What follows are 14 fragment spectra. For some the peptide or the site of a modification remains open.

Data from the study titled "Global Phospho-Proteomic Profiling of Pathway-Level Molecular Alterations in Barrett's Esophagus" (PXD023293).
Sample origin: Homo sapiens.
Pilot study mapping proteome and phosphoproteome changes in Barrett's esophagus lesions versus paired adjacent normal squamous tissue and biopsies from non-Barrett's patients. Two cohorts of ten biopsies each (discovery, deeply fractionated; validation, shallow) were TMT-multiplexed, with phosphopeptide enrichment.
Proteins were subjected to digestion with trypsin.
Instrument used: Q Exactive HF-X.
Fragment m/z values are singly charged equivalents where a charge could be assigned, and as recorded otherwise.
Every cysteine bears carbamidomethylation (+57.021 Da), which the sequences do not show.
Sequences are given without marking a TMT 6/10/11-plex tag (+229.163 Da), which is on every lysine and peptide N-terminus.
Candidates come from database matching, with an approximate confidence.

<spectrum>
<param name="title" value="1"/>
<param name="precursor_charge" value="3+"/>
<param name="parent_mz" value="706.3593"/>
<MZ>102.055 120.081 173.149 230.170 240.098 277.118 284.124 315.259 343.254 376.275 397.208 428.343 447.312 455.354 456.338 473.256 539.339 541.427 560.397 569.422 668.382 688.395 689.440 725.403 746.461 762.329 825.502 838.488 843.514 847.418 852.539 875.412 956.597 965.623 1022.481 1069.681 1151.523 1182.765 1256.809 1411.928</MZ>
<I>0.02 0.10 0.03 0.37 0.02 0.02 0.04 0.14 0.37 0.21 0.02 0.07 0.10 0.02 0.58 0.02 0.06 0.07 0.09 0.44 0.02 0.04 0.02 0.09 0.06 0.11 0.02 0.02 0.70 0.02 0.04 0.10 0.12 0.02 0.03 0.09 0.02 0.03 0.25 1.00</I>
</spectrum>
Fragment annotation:
230.170: tag ion
376.275: y1+
762.329: b4+
875.412: b5+
120.081: imm. F
725.403: y4+
539.339: y2+
1022.481: b6+
1151.523: b7+
473.256: b2+
838.488: y5+
847.418: a5+
102.055: imm. E
668.382: y3+
Top hit: QN(deam)CELFEQLGEYK
How sure: moderate
Could also be: Q(deam)NCELFEQLGEYK [very low]

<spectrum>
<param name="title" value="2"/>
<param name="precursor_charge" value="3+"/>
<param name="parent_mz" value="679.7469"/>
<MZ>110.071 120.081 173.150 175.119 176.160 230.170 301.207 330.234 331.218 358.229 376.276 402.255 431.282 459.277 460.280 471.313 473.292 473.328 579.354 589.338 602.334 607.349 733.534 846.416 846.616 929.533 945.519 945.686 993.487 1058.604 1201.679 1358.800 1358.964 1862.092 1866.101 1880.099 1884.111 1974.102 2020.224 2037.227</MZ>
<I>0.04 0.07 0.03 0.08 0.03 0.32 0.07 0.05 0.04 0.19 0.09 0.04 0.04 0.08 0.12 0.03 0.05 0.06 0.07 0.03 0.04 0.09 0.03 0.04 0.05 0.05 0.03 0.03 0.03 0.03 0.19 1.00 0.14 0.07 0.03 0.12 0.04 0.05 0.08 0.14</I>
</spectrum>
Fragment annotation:
230.170: tag ion
2037.227: precursor+
376.276: y1+
120.081: imm. F
846.616: y3+
473.292: b3+
602.334: b4+
402.255: b2+
331.218: b1+
945.686: y4+
733.534: y2+
Top hit: TAAEN(deam)EFVVLKK
How sure: high
Could also be: none
Error: +3.1 ppm | Share of listed intensity explained: 24% | Backbone bonds with an ion: 8 of 11 | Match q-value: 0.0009 | Residues whose order the peaks leave open: N5-V8

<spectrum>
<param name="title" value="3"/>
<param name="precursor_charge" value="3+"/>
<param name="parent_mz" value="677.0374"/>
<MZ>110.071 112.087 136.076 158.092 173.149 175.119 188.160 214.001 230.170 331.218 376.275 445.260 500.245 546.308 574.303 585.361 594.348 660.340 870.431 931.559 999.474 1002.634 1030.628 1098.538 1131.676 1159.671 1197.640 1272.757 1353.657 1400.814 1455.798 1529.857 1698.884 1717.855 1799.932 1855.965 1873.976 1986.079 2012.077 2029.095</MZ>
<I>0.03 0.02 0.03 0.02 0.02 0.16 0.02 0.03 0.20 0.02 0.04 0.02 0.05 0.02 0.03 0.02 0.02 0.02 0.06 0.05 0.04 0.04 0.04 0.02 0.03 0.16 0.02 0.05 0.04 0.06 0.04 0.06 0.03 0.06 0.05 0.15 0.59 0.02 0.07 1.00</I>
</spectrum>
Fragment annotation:
2029.095: precursor+
230.170: tag ion
175.119: y1+
1159.671: b6+
1400.814: b8+
870.431: y7+
1529.857: b9+
500.245: y4+
1272.757: b7+
931.559: b4+
1030.628: b5+
1002.634: a5+
999.474: y8+
1455.798: y10+
1131.676: a6+
1698.884: y12+
574.303: b3+
112.087: imm. R-NH3
445.260: b2+
1098.538: y9+
331.218: b1+
158.092: y1-NH3+
546.308: a3+
Top hit: TNEKVELQELN(-nh3)DR
How sure: moderate
Could also be: none

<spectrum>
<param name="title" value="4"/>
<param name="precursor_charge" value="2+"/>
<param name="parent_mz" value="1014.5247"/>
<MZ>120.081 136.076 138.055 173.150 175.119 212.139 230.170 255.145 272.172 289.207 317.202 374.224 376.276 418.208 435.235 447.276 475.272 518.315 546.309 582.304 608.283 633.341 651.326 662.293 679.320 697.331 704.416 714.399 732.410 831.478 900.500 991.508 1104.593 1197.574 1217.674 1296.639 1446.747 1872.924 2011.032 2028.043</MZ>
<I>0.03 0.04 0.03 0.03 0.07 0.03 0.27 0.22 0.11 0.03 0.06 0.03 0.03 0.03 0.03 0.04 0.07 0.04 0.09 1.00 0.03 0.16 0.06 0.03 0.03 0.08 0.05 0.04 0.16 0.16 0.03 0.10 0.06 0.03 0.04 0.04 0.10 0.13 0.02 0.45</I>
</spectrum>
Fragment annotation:
582.304: y4+
2028.043: precursor+
230.170: tag ion
255.145: y2-NH3+
732.410: b6+
633.341: b5+
831.478: b7+
272.172: y2+
1446.747: b12+
991.508: b8+
546.309: b4+
697.331: y5+
475.272: b3+
175.119: y1+
1104.593: b9+
317.202: b1+
704.416: a6+
1217.674: b10+
136.076: imm. Y
447.276: a3+
518.315: a4+
714.399: b6-H2O+
1296.639: y10+
418.208: y3-NH3+
374.224: b2+
435.235: y3+
120.081: imm. F
289.207: a1+
1197.574: y9+
Top hit: SGTASVVCLLNN(deam)FYPR
How sure: very high
Could also be: none
Error: -0.0 ppm | Share of listed intensity explained: 89% | Backbone bonds with an ion: 15 of 15 | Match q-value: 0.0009 | Residues whose order the peaks leave open: none

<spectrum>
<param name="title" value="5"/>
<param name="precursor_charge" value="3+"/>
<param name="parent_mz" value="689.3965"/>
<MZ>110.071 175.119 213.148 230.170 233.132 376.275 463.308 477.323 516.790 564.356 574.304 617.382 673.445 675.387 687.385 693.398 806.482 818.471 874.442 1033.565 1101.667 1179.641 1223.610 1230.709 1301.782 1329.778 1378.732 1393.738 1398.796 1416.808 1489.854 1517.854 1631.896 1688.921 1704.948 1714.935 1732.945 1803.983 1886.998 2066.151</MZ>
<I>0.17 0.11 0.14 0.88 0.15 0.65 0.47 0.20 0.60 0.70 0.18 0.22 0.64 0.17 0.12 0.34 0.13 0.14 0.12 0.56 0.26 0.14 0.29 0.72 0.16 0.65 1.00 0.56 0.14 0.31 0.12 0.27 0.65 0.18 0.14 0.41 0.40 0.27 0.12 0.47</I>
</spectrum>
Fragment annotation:
230.170: tag ion
376.275: y1+
673.445: y4+
516.790: b5++
1393.738: b8+
477.323: y2+
1179.641: b6+
1704.948: y11-NH3+
1489.854: y9-NH3+
Top hit: DSQKN(deam)FVDPVTK
How sure: low
Could also be: DSQ(deam)KNFVDPVTK [very low]

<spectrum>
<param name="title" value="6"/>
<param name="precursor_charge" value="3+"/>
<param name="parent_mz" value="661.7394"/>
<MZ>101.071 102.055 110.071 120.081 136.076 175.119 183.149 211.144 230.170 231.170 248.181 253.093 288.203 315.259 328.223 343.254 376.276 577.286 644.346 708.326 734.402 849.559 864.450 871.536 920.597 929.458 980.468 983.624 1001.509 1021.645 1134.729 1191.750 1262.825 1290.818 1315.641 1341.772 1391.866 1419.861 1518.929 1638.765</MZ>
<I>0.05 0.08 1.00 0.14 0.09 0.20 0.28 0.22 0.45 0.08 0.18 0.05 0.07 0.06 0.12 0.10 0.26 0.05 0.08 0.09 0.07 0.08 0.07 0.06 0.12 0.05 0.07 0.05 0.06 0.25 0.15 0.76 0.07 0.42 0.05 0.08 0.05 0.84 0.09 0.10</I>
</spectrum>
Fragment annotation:
110.071: imm. H
1419.861: b9+
1191.750: b7+
230.170: tag ion
1290.818: b8+
183.149: internal PL-CO
1021.645: b5+
211.144: internal PL
1134.729: b6+
920.597: b4+
328.223: y3+
136.076: imm. Y
1518.929: b10+
231.170: y2+
102.055: imm. E
849.559: b3+
1262.825: a8+
1391.866: a9+
Top hit: KYVATLGVEVHPLV
How sure: very high
Could also be: none
Error: -0.3 ppm | Share of listed intensity explained: 72% | Backbone bonds with an ion: 10 of 13 | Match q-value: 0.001 | Residues whose order the peaks leave open: K1-V3, L13-V14

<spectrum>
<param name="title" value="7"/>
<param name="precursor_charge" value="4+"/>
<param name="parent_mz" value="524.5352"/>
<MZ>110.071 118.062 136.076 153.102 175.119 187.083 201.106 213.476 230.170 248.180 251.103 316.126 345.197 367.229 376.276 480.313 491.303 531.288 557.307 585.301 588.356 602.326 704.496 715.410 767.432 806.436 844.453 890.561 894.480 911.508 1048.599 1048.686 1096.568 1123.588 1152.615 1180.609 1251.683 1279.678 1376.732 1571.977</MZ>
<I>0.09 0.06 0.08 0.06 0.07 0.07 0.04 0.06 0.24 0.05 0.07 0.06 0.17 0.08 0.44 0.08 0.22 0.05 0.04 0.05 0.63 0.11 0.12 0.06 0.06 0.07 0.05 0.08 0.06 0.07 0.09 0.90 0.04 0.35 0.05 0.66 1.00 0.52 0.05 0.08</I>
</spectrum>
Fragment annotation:
1251.683: a10+
1180.609: b9+
588.356: y3+
1279.678: b10+
376.276: y1+
1123.588: b8+
230.170: tag ion
491.303: y2+
110.071: imm. H
911.508: b6+
894.480: b6-NH3+
1376.732: b11+
585.301: b3+
1152.615: a9+
557.307: a3+
Top hit: MSHLGRPDGVPMPDK
How sure: very high
Could also be: none
Error: -0.1 ppm | Share of listed intensity explained: 63% | Backbone bonds with an ion: 9 of 14 | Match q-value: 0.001 | Residues whose order the peaks leave open: M1-H3, L4-R6, P7-D8

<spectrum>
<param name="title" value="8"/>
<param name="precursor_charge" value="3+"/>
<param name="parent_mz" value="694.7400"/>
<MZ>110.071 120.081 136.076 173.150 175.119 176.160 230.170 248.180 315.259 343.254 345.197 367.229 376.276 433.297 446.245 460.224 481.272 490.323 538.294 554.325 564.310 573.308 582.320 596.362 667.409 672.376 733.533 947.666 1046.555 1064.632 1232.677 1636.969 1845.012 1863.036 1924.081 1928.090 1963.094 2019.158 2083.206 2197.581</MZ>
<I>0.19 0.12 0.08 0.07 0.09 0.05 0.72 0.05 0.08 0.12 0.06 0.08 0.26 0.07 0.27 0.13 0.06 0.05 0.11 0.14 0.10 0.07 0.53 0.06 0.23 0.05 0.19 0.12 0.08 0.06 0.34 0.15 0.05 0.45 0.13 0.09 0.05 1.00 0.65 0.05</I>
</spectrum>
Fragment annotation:
230.170: tag ion
446.245: b2+
376.276: y1+
733.533: y2+
1636.969: y10+
947.666: y4+
120.081: imm. F
Top hit: TN(deam)AENEFVTIKK
How sure: low
Could also be: none

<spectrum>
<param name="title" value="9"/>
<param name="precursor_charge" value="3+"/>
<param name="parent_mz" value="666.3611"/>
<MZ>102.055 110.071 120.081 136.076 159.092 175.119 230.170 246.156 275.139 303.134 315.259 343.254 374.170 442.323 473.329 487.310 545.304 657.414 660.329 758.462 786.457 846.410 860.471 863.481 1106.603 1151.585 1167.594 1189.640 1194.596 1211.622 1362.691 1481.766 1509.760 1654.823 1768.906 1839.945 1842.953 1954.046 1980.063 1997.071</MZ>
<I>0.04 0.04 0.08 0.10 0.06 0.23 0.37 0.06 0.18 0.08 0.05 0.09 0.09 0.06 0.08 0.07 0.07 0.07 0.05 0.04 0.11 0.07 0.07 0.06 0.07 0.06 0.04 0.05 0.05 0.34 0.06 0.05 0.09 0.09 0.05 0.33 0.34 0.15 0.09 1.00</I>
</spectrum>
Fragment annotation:
1997.071: precursor+
230.170: tag ion
175.119: y1+
1654.823: y15+
343.254: b1+
1509.760: b12+
120.081: imm. F
657.414: b4+
442.323: b2+
863.481: y7+
1362.691: b11+
1481.766: a12+
1189.640: y11+
315.259: a1+
Top hit: IVSQEPAGTPMFLLSR + a sodium ion in place of a proton (+21.982 Da) (site open)
How sure: high
Could also be: none

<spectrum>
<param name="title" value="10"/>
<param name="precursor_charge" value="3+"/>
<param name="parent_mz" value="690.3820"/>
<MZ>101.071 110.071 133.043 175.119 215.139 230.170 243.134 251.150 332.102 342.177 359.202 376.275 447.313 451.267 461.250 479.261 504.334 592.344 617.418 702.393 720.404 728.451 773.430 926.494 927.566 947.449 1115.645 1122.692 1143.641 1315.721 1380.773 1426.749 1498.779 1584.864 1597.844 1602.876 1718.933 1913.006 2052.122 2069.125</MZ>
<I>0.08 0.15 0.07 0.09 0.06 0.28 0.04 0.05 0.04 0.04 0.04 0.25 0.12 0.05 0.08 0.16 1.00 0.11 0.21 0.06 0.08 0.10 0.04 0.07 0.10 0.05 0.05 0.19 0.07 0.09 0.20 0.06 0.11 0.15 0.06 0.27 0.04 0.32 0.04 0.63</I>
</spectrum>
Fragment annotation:
2069.125: precursor+
230.170: tag ion
1498.779: b10+
927.566: b5+
175.119: y1+
926.494: y8+
1143.641: b7+
1597.844: b11+
1115.645: a7+
359.202: y3+
342.177: y3-NH3+
Top hit: GPAKN(deam)SEPEEVIPSR
How sure: moderate
Could also be: none

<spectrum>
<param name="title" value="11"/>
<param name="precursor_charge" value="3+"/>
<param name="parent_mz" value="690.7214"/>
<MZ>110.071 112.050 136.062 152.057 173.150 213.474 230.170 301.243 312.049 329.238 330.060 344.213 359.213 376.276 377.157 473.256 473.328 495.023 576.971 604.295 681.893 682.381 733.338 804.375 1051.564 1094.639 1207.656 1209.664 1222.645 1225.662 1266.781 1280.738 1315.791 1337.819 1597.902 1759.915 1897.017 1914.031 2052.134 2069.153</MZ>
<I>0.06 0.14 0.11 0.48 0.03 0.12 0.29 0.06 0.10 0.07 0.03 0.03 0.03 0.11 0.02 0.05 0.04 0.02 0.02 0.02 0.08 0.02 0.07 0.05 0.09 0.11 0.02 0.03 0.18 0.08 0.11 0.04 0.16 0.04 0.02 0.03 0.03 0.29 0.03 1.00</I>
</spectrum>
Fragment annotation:
230.170: tag ion
376.276: y1+
1266.781: y7+
733.338: b4+
473.256: b2+
804.375: b5+
1337.819: y8+
344.213: b1+
604.295: b3+
1597.902: y10+
Top hit: NEMEAPTTAYKK
How sure: high
Could also be: none
Error: -0.6 ppm | Share of listed intensity explained: 18% | Backbone bonds with an ion: 6 of 11 | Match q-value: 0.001 | Residues whose order the peaks leave open: P6-K11

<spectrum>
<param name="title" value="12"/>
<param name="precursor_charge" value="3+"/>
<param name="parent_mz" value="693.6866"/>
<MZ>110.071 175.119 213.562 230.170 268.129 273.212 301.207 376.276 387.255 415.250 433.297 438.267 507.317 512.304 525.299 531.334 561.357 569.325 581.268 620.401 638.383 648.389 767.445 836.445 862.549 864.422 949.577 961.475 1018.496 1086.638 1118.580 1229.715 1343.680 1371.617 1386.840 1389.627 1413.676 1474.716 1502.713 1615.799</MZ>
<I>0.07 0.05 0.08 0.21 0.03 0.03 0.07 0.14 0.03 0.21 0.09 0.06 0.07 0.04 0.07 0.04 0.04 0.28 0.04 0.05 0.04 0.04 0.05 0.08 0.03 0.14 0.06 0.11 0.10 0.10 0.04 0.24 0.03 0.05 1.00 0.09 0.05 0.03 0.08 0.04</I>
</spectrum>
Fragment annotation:
569.325: b4+
415.250: b2+
230.170: tag ion
864.422: y8+
961.475: y9+
1018.496: y10+
836.445: b7+
175.119: y1+
1413.676: y14+
581.268: y5+
512.304: b3+
1118.580: b10+
268.129: internal GPP(ox)
387.255: a2+
Top hit: GQPGPP(ox)GPQGPP(ox)GIGYEGR
How sure: moderate
Could also be: none

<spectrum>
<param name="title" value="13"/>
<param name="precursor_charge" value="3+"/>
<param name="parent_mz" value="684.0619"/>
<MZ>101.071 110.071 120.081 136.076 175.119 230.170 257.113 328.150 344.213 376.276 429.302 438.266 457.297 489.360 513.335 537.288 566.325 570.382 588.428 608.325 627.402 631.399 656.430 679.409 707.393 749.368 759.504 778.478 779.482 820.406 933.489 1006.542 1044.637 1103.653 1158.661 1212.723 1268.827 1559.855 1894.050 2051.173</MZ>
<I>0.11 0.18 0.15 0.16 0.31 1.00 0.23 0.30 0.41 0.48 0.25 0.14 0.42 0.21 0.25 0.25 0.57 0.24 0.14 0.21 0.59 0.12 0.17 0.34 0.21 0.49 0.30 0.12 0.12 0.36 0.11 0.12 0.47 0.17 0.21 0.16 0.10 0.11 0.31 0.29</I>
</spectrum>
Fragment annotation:
230.170: tag ion
1044.637: y7+
175.119: y1+
759.504: y4+
608.325: b3+
707.393: b4+
136.076: imm. Y
1006.542: b7+
101.071: imm. Q
Top hit: YSQVLAN(deam)GLDNKLR
How sure: moderate
Could also be: none

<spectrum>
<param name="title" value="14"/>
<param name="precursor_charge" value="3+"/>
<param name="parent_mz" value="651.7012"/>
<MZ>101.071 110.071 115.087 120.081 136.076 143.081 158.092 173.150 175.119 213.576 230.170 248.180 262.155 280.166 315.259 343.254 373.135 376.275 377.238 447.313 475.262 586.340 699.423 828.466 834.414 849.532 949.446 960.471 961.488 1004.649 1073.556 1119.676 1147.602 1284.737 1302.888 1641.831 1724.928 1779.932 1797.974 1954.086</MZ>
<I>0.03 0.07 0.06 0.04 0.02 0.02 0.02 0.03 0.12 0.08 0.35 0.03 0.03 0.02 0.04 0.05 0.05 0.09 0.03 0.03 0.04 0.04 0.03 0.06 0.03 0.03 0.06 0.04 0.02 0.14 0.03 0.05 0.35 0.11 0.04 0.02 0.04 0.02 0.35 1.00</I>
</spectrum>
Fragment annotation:
230.170: tag ion
1004.649: y5+
376.275: y1+
949.446: b6+
1119.676: y6+
120.081: imm. F
834.414: b5+
447.313: y2+
377.238: b1+
280.166: y3-NH3++
Top hit: FENVDDAKEAK
How sure: high
Could also be: none
Error: -0.3 ppm | Share of listed intensity explained: 23% | Backbone bonds with an ion: 5 of 10 | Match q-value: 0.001 | Residues whose order the peaks leave open: E2-D5, A7-E9